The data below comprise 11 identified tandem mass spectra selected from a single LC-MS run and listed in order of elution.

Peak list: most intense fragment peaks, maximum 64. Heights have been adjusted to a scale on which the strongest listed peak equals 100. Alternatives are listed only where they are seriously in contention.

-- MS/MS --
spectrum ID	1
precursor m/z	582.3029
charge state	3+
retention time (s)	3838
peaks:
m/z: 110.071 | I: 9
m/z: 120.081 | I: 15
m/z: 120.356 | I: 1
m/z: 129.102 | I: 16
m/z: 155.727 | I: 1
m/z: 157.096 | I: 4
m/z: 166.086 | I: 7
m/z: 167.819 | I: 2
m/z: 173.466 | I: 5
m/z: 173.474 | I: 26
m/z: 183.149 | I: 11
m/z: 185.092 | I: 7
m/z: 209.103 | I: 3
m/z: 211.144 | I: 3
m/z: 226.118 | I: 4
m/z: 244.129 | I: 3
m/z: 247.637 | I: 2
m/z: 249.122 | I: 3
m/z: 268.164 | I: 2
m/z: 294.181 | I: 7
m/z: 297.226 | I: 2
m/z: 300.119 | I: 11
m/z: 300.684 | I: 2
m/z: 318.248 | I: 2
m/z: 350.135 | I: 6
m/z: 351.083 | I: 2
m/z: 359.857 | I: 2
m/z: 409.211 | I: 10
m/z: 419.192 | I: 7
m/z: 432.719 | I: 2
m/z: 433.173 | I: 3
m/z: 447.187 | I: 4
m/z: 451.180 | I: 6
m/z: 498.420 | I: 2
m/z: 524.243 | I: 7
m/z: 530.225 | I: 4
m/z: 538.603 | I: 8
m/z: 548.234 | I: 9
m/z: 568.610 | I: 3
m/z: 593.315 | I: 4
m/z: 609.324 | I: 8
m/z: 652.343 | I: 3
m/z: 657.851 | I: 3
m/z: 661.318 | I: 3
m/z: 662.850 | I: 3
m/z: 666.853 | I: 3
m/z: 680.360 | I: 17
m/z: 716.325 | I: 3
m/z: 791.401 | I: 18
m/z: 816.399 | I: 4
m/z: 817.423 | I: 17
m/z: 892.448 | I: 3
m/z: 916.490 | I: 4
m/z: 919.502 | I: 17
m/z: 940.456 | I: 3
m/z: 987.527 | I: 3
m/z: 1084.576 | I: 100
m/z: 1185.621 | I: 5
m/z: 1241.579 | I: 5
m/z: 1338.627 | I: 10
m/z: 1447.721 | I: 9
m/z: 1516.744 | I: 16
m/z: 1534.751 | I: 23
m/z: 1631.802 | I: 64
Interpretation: LPSDFTPAVHASLDKF [0.99]
Elemental formula: C81H121N19O24
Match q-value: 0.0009
Precursor neutral mass: 1743.887 Da
Fragment ions: 110.071 (immonium H); 120.081 (immonium F); 157.096 (internal PS-CO); 166.086 (y1); 183.149 (a2); 185.092 (internal PS); 209.103 (internal HA); 211.144 (b2); 244.129 (internal DK); 249.122 (internal FT); 268.164 (internal PAV); 294.181 (y2); 300.119 (internal PSD); 350.135 (internal SDF); 409.211 (y3); 447.187 (internal PSDF); 451.180 (internal SDFT); 548.234 (internal PSDFT); 593.315 (y11^2); 609.324 (y5); 657.851 (y12-H2O^2); 661.318 (b6); 666.853 (y12^2); 680.360 (y6); 816.399 (y15^2); 817.423 (y7); 916.490 (y8); 987.527 (y9); 1084.576 (y10); 1185.621 (y11); 1447.721 (y13); 1516.744 (y14-H2O); 1534.751 (y14); 1631.802 (y15)

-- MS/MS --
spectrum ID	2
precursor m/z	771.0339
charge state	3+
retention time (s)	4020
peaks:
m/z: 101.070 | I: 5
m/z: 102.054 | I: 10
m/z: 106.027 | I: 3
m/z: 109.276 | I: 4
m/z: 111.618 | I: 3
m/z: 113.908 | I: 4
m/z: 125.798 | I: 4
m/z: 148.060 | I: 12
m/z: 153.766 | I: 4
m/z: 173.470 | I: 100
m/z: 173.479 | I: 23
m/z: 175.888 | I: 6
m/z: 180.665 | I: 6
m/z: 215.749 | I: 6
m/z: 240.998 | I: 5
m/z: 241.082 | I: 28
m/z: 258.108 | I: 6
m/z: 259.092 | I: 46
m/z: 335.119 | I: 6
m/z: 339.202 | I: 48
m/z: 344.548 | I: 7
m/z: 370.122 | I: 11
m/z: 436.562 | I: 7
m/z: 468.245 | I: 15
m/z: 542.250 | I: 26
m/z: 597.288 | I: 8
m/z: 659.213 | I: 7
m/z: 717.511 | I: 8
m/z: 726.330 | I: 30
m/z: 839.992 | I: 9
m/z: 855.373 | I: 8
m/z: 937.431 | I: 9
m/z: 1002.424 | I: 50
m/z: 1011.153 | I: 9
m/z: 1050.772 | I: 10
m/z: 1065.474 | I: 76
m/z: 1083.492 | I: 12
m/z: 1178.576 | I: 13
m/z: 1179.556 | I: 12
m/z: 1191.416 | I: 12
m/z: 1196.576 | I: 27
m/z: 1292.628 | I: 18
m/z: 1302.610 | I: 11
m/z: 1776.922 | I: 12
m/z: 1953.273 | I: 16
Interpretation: QPKNEEDIEIIPIQEEEEE [0.90]
Elemental formula: C98H155N23O41
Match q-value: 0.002
Precursor neutral mass: 2310.080 Da
Fragment ions: 101.070 (a1); 102.054 (immonium E); 148.060 (y1); 258.108 (internal QE); 259.092 (y2-H2O); 339.202 (internal PIQ); 468.245 (internal PIQE); 542.250 (b9^2); 597.288 (internal PIQEE); 726.330 (internal PIQEEE); 937.431 (b8-NH3); 1002.424 (y8); 1065.474 (b9-H2O); 1083.492 (b9); 1178.576 (b10-H2O); 1179.556 (b10-NH3); 1196.576 (b10); 1292.628 (b11-NH3)

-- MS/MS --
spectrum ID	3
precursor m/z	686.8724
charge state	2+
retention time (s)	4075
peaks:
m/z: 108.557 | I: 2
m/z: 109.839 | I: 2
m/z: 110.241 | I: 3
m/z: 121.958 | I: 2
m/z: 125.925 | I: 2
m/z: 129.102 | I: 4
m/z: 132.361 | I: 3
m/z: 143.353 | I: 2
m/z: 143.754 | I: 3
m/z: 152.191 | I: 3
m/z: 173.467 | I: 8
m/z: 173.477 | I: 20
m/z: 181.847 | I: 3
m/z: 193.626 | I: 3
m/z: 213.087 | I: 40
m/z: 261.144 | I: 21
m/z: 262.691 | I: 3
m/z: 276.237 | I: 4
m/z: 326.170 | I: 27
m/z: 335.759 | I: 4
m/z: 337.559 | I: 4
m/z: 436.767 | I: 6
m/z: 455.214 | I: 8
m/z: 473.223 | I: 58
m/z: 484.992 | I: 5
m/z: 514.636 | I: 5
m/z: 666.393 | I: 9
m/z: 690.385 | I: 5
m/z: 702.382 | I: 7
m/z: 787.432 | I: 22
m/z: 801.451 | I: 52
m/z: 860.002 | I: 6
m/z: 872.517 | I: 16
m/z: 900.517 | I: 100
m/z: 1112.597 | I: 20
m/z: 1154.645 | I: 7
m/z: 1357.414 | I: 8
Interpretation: LPKSEFVVPDLE [0.90]
Elemental formula: C64H101N13O20
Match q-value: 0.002
Precursor neutral mass: 1371.730 Da
Fragment ions: 213.087 (internal PD); 261.144 (y2); 326.170 (internal PDL); 455.214 (y4-H2O); 473.223 (y4); 702.382 (b6); 801.451 (b7); 872.517 (a8); 900.517 (b8); 1112.597 (b10)

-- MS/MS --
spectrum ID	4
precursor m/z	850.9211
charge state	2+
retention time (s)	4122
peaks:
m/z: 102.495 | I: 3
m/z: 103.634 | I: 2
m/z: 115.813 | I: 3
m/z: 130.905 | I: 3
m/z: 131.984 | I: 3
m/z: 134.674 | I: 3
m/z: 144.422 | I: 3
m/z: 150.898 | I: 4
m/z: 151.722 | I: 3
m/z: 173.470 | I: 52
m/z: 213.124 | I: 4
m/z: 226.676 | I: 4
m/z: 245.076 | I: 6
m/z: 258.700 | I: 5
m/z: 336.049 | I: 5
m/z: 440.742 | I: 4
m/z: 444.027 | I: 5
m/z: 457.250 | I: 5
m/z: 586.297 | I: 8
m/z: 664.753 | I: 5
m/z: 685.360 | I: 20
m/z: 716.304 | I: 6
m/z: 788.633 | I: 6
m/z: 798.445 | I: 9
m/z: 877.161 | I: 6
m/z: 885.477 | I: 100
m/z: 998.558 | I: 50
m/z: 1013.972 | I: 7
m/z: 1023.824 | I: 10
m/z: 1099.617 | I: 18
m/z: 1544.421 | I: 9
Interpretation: EDLDETISIVEANPR [0.99]
Elemental formula: C71H117N19O29
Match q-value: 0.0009
Precursor neutral mass: 1699.828 Da
Fragment ions: 245.076 (b2); 457.250 (y4); 586.297 (y5); 685.360 (y6); 798.445 (y7); 885.477 (y8); 998.558 (y9); 1099.617 (y10)

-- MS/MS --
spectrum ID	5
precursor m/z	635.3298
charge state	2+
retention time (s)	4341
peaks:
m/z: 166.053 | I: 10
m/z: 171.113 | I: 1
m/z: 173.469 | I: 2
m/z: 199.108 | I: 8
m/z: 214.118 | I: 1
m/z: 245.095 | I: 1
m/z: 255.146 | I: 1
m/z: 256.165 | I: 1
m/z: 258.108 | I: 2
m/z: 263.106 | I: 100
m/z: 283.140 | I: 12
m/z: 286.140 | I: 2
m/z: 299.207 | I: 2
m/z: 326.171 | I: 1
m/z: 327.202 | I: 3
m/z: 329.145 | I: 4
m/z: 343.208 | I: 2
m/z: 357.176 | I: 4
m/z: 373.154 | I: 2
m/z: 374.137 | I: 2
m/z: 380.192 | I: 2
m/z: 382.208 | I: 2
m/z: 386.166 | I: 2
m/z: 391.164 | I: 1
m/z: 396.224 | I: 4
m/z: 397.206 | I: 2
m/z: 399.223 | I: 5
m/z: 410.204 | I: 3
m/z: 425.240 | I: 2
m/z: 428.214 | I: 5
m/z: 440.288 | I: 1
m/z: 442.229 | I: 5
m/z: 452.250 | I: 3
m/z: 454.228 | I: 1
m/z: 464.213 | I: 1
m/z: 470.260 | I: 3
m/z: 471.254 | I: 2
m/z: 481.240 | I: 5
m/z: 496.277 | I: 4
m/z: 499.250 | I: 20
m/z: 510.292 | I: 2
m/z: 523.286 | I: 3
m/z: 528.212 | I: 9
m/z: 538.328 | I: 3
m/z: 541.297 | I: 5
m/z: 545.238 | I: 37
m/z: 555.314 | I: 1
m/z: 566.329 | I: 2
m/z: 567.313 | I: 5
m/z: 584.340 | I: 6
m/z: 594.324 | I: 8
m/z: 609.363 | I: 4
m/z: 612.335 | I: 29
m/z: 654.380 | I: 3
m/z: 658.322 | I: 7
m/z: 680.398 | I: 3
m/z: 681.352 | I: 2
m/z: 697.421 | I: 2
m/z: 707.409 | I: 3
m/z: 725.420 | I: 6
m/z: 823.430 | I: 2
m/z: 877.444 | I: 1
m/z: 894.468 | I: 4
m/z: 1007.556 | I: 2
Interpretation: IGLDAAALPGQPM[+15.9949] [0.99]
Elemental formula: C55H92N14O18S
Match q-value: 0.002
Precursor neutral mass: 1268.645 Da
Fragment ions: 166.053 (y1); 171.113 (b2); 199.108 (y2-CH4SO); 214.118 (internal AAA); 245.095 (y2-H2O); 256.165 (internal AAL); 258.108 (internal DAA); 263.106 (y2); 283.140 (internal PGQ); 286.140 (internal GLD); 327.202 (internal AAAL); 329.145 (internal DAAA); 357.176 (internal GLDA); 373.154 (y3-H2O); 374.137 (y3-NH3); 380.192 (internal PGQP); 391.164 (y3); 396.224 (internal LPGQ); 399.223 (b4); 452.250 (b5-H2O); 470.260 (b5); 481.240 (y5-CH4SO); 523.286 (b6-H2O); 528.212 (y5-NH3); 541.297 (b6); 545.238 (y5); 584.340 (a7); 594.324 (b7-H2O); 612.335 (b7); 658.322 (y6); 697.421 (a8); 707.409 (b8-H2O); 725.420 (b8); 1007.556 (b11)

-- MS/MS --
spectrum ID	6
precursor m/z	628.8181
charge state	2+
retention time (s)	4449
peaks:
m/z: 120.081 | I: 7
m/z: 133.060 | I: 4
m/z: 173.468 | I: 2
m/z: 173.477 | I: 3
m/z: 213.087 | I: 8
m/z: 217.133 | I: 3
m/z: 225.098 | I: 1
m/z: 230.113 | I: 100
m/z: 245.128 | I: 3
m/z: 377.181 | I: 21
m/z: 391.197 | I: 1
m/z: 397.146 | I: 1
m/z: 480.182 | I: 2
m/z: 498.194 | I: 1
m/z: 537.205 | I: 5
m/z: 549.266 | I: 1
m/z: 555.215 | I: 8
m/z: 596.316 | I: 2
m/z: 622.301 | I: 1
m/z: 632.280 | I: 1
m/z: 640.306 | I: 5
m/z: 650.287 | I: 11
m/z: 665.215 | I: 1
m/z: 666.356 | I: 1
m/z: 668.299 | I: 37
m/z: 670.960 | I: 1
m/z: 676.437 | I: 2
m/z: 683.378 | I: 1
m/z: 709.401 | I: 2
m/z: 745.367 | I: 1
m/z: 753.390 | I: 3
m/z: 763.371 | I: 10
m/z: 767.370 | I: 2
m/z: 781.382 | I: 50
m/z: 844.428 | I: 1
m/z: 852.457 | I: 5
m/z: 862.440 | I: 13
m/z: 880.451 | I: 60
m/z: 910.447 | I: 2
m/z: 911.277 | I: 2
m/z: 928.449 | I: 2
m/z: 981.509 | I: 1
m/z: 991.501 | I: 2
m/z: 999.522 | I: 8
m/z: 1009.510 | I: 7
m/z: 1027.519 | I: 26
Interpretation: DHGSTGILVFPN [0.99]
Elemental formula: C56H85N15O18
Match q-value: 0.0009
Precursor neutral mass: 1255.622 Da
Fragment ions: 120.081 (immonium F); 133.060 (y1); 213.087 (y2-NH3); 217.133 (internal FP-CO); 225.098 (a2); 230.113 (y2); 245.128 (internal FP); 377.181 (y3); 391.197 (b8^2); 397.146 (b4); 480.182 (b5-H2O); 498.194 (b5); 537.205 (b6-H2O); 555.215 (b6); 640.306 (a7); 650.287 (b7-H2O); 668.299 (b7); 753.390 (a8); 763.371 (b8-H2O); 781.382 (b8); 852.457 (a9); 862.440 (b9-H2O); 880.451 (b9); 999.522 (a10); 1009.510 (b10-H2O); 1027.519 (b10)

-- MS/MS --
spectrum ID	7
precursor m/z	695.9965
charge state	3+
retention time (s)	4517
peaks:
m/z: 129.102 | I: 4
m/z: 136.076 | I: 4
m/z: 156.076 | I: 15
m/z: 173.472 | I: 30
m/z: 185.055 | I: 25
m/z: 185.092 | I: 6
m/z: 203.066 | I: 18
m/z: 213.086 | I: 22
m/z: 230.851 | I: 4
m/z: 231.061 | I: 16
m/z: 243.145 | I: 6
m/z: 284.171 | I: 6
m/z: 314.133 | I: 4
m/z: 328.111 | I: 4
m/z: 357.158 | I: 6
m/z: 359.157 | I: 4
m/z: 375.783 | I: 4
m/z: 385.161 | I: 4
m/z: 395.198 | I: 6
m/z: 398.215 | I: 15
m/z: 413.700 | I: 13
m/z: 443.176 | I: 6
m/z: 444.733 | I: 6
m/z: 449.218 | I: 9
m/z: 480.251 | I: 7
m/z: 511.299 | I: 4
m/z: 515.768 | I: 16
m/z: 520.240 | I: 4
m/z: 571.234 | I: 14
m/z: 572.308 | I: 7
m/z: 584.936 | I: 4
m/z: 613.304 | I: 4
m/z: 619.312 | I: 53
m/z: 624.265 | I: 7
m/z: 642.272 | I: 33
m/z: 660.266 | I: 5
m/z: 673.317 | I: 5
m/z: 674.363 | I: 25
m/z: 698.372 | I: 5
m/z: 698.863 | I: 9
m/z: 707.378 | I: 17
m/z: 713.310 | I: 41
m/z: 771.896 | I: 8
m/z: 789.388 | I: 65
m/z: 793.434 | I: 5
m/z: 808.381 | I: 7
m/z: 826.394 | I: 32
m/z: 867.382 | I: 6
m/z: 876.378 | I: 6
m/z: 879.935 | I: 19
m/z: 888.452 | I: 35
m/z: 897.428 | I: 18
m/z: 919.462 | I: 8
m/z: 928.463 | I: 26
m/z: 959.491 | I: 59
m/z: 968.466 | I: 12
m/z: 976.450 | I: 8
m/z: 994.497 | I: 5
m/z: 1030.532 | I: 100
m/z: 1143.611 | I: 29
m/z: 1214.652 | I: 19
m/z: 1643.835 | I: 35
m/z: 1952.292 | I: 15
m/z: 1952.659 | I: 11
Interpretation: DDPDTEQAALAAVDYINKH [0.99]
Elemental formula: C89H136N24O34
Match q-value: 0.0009
Precursor neutral mass: 2084.968 Da
Fragment ions: 136.076 (immonium Y); 156.076 (y1); 185.092 (internal DP-CO); 203.066 (a2); 213.086 (internal DP); 231.061 (b2); 243.145 (internal NK); 284.171 (y2); 314.133 (internal PDT); 328.111 (b3); 359.157 (internal TEQ); 395.198 (y6^2); 398.215 (y3); 443.176 (internal PDTE); 444.733 (y7^2); 480.251 (y8^2); 511.299 (y4); 515.768 (y9^2); 571.234 (internal PDTEQ); 572.308 (y10^2); 619.312 (y17^3); 642.272 (internal PDTEQA); 674.363 (y5); 698.372 (y13-H2O^2); 698.863 (y13-NH3^2); 707.378 (y13^2); 771.896 (y14^2); 789.388 (y6); 879.935 (y16^2); 888.452 (y7); 919.462 (y17-H2O^2); 928.463 (y17^2); 959.491 (y8); 1030.532 (y9); 1143.611 (y10); 1214.652 (y11); 1643.835 (y15)

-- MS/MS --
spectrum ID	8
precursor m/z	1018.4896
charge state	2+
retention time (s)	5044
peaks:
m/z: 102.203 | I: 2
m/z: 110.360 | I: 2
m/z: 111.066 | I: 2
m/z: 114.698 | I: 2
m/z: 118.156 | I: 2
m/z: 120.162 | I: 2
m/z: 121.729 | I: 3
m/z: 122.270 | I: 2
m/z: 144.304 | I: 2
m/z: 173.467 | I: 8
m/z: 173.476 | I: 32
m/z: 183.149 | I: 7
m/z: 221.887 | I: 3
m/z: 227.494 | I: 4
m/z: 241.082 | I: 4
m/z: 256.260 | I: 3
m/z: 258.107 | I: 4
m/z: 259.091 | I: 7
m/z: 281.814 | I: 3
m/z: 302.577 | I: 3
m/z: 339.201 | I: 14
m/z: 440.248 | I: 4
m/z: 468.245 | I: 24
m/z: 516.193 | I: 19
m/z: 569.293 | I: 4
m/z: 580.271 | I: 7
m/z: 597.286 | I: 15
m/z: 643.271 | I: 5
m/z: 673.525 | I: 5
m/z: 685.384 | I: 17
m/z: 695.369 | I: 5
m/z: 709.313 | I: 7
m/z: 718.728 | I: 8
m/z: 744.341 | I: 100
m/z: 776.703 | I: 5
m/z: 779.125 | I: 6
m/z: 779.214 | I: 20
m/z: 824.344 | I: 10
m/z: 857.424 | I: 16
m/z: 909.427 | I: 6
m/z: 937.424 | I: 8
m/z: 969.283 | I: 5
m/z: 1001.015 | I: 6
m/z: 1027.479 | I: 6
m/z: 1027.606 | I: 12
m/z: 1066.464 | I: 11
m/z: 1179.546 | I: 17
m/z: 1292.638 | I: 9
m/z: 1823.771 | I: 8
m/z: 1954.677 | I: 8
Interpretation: [-17.0265]-QPKNEEDIEIIPIQEEE [0.90]
Elemental formula: C88H138N20O35
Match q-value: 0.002
Precursor neutral mass: 2034.965 Da
Fragment ions: 258.107 (internal QE); 259.091 (y2-H2O); 339.201 (internal PIQ); 468.245 (internal PIQE); 516.193 (y4-H2O); 580.271 (b5); 597.286 (internal PIQEE); 709.313 (b6); 744.341 (y6); 824.344 (b7); 857.424 (y7); 909.427 (a8); 937.424 (b8); 1066.464 (b9); 1179.546 (b10); 1292.638 (b11)

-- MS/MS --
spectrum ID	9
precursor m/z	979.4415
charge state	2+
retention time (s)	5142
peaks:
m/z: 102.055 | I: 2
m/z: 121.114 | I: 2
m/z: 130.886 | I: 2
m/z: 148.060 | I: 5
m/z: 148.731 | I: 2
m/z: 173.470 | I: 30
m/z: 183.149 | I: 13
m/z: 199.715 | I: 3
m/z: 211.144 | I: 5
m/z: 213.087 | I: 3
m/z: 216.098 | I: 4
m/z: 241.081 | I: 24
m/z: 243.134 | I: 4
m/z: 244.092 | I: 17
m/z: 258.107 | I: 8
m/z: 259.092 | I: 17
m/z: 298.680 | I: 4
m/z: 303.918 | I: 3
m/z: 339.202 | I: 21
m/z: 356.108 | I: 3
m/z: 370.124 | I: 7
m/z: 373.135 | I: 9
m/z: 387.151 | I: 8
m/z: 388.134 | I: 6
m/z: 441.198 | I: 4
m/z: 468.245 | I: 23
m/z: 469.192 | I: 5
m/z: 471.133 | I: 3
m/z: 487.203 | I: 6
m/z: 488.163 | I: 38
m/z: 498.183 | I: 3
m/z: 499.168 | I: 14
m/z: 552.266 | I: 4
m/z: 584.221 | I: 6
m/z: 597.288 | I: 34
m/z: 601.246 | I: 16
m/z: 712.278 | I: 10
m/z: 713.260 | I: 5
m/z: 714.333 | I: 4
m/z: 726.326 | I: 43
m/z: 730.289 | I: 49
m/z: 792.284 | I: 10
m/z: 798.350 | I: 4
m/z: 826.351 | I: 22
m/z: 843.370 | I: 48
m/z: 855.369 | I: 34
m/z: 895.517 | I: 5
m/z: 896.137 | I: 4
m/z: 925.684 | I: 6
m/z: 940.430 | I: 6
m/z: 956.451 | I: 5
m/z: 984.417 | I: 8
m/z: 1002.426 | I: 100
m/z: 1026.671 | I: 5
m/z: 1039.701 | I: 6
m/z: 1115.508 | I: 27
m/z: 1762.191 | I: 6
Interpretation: NEEDIEIIPIQEEEEE [0.99]
Elemental formula: C82H128N18O37
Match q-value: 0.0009
Precursor neutral mass: 1956.868 Da
Fragment ions: 102.055 (immonium E); 148.060 (y1); 183.149 (internal IP-CO); 211.144 (internal IP); 216.098 (a2); 243.134 (internal IE); 244.092 (b2); 258.107 (internal QE); 259.092 (y2-H2O); 339.202 (internal PIQ); 356.108 (b3-NH3); 373.135 (b3); 387.151 (internal QEE); 388.134 (y3-H2O); 468.245 (internal PIQE); 471.133 (b4-NH3); 487.203 (internal EEDI); 488.163 (b4); 584.221 (b5-NH3); 597.288 (internal PIQEE); 601.246 (b5); 712.278 (b6-H2O); 713.260 (b6-NH3); 726.326 (internal PIQEEE); 730.289 (b6); 792.284 (y6); 826.351 (b7-NH3); 843.370 (b7); 956.451 (b8); 984.417 (y8-H2O); 1002.426 (y8); 1115.508 (y9)

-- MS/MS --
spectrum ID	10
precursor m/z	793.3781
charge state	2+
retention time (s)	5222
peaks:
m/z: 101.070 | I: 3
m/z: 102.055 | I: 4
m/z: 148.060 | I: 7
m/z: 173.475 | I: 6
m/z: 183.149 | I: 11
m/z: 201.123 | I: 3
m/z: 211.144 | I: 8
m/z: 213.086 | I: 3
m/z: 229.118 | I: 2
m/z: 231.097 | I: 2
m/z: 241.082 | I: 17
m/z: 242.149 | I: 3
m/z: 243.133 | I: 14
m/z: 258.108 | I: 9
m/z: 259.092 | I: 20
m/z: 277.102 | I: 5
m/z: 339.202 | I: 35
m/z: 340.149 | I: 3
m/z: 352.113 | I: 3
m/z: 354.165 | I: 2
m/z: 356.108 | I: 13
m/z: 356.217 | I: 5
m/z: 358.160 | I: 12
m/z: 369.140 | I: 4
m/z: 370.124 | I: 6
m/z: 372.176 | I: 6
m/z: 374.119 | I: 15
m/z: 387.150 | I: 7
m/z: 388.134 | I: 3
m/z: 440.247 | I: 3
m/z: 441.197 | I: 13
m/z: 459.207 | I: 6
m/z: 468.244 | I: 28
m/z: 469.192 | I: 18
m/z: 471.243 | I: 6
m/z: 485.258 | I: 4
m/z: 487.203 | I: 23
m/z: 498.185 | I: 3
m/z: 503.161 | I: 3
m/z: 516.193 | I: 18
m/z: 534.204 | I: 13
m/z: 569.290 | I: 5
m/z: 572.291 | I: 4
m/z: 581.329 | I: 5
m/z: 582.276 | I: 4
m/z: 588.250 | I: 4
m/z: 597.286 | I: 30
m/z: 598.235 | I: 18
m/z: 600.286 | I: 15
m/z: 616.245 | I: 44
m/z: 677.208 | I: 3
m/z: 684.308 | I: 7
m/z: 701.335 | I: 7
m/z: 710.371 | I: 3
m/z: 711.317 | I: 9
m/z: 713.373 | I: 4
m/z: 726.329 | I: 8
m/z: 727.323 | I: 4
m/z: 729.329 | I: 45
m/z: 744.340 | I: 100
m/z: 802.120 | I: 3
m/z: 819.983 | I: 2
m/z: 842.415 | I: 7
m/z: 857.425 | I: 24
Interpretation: EEDIEIIPIQEEE [0.99]
Elemental formula: C68H108N14O29
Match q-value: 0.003
Precursor neutral mass: 1584.742 Da
Fragment ions: 101.070 (immonium Q); 102.055 (a1); 148.060 (y1); 183.149 (internal IP-CO); 201.123 (internal DI-CO); 211.144 (internal IP); 229.118 (internal DI); 231.097 (a2); 241.082 (b2-H2O); 242.149 (internal IQ); 243.133 (internal IE); 258.108 (internal QE); 259.092 (b2); 277.102 (y2); 339.202 (internal PIQ); 340.149 (internal EDI-H2O); 356.108 (b3-H2O); 356.217 (internal IEI); 358.160 (internal EDI); 369.140 (internal QEE-H2O); 374.119 (b3); 387.150 (internal QEE); 388.134 (y3-H2O); 459.207 (a4); 468.244 (internal PIQE); 469.192 (b4-H2O); 471.243 (internal DIEI); 487.203 (b4); 516.193 (y4-H2O); 534.204 (y4); 588.250 (a5); 597.286 (internal PIQEE); 598.235 (b5-H2O); 616.245 (b5); 701.335 (a6); 711.317 (b6-H2O); 726.329 (y6-H2O); 729.329 (b6); 744.340 (y6); 842.415 (b7); 857.425 (y7)

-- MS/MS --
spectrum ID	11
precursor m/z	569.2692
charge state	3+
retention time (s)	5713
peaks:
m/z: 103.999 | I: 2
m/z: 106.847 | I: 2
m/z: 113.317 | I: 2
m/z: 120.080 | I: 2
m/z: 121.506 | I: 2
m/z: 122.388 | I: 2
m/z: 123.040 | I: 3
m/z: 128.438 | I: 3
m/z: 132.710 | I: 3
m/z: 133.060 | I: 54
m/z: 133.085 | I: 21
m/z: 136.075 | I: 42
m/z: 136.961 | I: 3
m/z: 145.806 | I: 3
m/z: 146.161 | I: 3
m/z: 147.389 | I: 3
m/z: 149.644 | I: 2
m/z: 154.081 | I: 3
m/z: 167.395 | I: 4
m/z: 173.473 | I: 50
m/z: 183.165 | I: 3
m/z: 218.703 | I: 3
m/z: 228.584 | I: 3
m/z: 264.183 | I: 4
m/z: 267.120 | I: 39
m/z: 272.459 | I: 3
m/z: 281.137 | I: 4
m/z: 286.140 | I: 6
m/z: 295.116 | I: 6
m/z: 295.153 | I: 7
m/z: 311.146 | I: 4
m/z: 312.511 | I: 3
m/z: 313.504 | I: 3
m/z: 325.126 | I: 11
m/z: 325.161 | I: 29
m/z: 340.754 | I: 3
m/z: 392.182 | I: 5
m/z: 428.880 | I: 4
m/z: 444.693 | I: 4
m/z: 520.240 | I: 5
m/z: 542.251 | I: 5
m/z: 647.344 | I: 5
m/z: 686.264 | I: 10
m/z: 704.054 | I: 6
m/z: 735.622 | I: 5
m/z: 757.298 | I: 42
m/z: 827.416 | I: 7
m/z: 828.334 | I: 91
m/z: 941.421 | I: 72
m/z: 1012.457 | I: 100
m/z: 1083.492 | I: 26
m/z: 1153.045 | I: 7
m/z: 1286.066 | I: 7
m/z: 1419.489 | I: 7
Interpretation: DPDTEQAALAAVDYIN [0.90]
Elemental formula: C73H112N18O29
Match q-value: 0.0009
Precursor neutral mass: 1704.786 Da
Fragment ions: 133.060 (y1); 136.075 (immonium Y); 286.140 (internal AVD); 392.182 (y3-NH3); 686.264 (b6); 757.298 (b7); 828.334 (b8); 941.421 (b9); 1012.457 (b10); 1083.492 (b11)

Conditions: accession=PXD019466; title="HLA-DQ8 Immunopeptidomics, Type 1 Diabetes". The analysed material came from Homo sapiens. Sample details: material: B lymphoblastoid cells (EBV-transformed), HLA-DQ8 immunopurified peptides; extract: anti-HLA-DQ immunoaffinity, acid elution. The workflow contained no protease digestion step. The peptides were measured on Orbitrap Fusion.